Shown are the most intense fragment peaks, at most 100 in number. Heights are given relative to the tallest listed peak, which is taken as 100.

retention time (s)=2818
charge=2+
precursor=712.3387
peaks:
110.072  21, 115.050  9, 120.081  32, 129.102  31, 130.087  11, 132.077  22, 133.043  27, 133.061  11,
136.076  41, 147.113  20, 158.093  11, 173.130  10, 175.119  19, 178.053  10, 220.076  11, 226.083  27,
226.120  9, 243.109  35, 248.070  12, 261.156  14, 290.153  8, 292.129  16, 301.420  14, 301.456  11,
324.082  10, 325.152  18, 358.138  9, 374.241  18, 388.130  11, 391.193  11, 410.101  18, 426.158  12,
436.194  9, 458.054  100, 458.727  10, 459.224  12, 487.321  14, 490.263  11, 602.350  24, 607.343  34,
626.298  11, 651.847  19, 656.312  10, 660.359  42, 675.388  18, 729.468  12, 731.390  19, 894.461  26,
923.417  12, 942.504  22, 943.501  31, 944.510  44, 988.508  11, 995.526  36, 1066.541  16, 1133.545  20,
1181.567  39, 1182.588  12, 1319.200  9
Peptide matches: {"NQDATYEDLLNK": 0.99}
Formula: C60H94N16O24; Calculated monoisotopic mass: 1422.6627 Da; Bonds covered: 9 of 11; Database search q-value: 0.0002; Protein match: DNA (cytosine-5)-methyltransferase (dnmt1, A0A8M6YUX4); Location: 400-411; Neutral mass: 1422.663 Da; Residues whose order the peaks leave open: N1-Q2, A4-T5
Peak assignments: y1-H2O at 129.102, y1-NH3 at 130.087, imm Y at 136.076, y1 at 147.113, b2-NH3 at 226.083, b2 at 243.109, y2 at 261.156, b3 at 358.138, y3 at 374.241, y4 at 487.321, y5 at 602.350, y6 at 731.390, y7 at 894.461, y9 at 1066.541, y10 at 1181.567

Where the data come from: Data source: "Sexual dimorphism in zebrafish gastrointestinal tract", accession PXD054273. Sample source (organism): Danio rerio. The enzyme used for digestion was trypsin. Setup: Q Exactive HF, HCD.